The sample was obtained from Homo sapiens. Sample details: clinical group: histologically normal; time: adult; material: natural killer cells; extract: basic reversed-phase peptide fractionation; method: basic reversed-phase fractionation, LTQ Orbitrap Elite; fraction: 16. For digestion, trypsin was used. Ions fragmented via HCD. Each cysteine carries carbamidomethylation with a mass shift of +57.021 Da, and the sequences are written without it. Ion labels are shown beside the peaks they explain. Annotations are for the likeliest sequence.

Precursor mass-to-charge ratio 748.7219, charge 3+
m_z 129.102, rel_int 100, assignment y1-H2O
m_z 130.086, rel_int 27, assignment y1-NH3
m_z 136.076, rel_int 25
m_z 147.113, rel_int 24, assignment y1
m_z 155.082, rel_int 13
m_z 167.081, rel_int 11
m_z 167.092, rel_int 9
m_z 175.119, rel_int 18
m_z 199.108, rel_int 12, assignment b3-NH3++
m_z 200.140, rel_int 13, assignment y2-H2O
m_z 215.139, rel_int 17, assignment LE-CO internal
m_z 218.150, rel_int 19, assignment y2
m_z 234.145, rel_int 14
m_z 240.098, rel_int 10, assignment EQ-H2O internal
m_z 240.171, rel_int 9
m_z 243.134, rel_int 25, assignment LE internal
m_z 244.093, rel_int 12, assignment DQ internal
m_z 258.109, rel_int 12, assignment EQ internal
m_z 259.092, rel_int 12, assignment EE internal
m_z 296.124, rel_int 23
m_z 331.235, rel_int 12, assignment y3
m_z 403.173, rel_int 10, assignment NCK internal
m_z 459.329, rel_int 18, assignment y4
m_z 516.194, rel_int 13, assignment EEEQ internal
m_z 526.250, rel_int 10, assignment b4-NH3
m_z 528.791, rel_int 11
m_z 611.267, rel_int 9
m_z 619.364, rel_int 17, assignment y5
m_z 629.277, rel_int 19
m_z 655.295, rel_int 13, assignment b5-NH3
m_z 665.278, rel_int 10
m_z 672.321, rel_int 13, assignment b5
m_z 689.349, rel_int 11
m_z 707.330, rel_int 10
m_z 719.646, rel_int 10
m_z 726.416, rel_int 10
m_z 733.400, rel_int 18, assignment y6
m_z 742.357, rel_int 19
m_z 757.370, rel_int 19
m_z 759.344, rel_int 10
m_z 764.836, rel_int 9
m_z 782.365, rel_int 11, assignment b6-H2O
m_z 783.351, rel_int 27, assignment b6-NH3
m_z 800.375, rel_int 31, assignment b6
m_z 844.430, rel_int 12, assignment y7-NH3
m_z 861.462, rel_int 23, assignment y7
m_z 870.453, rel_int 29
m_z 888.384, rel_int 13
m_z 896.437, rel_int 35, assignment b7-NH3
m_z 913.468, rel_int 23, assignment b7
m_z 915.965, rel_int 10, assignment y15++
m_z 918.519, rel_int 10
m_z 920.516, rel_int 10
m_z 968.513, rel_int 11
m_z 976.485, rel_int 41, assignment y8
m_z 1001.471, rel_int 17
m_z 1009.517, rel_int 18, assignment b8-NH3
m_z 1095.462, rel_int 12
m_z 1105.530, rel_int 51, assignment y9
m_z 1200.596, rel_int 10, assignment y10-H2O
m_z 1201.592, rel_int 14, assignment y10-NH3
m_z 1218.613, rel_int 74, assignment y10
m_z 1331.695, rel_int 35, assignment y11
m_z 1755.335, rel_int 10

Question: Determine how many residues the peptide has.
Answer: 18 amino acid residues.

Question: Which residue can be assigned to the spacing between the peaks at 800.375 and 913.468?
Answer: Delta = 113.093; match: leucine or isoleucine (L/I) (residue mass 113.084).

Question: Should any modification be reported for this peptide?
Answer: Yes, list carbamylation on the N-terminus.

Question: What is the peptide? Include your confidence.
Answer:
- (carb)-KLEEEQIILEDQNCKLAK, 99%